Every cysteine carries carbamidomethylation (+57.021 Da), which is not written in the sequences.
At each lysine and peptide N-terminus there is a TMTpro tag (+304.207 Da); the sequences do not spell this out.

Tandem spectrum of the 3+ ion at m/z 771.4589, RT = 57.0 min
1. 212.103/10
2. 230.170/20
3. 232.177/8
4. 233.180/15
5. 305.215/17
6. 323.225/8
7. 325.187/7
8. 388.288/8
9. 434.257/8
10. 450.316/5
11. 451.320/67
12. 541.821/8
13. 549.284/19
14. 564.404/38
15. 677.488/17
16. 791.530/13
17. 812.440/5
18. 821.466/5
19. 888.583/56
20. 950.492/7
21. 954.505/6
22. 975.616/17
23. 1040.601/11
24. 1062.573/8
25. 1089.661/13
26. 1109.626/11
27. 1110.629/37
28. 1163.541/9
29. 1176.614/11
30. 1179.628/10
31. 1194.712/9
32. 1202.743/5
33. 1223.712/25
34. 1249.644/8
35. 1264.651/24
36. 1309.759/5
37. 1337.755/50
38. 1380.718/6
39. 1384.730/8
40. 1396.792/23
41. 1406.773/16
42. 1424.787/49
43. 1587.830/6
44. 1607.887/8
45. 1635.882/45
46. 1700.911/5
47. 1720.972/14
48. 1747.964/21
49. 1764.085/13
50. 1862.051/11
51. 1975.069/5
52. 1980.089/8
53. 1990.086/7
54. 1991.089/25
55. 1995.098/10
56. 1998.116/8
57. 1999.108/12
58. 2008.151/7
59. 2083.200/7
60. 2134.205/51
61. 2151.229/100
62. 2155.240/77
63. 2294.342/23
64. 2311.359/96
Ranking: {"EDKEINSPNLLK": 0.99}
Mods: only the fixed ones | Theoretical neutral mass: 2311.3569 Da | Precursor error: -0.9 ppm | Share of listed intensity explained: 44% | Bonds covered: 10 of 11 | Residues the ladder does not order: K3-E4
Annotated peaks: 451.32 y1, 564.40 y2, 677.49 y3, 791.53 y4, 888.58 y5, 975.62 y6, 1089.66 y7, 1202.74 y8, 1764.09 y10, 434.26 b1, 549.28 b2, 1110.63 b4, 1223.71 b5, 1337.76 b6, 1424.79 b7, 1635.88 b9, 1862.05 b11, 1406.77 b7-H2O, 1309.76 a6, 1396.79 a7, 1607.89 a9, 325.19 int PNL, 305.22 intact tag

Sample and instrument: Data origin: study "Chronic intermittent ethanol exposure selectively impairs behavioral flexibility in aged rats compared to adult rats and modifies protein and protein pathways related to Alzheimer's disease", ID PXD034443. The sample material stems from Rattus norvegicus. Hippocampus homogenized in 8 M urea/HEPES by sonication, reduced with TCEP, alkylated with iodoacetamide, trypsin digested; TMTpro labelled, fractionated, phosphopeptides enriched for phospho runs; analysed on Q Exactive HF. The sample: material: hippocampus; time: aged (70 weeks old at start); tmt mix: ethanol gavage and water gavage rats; fraction: 3. Cleaved with trypsin. Acquisition instrument: Q Exactive HF.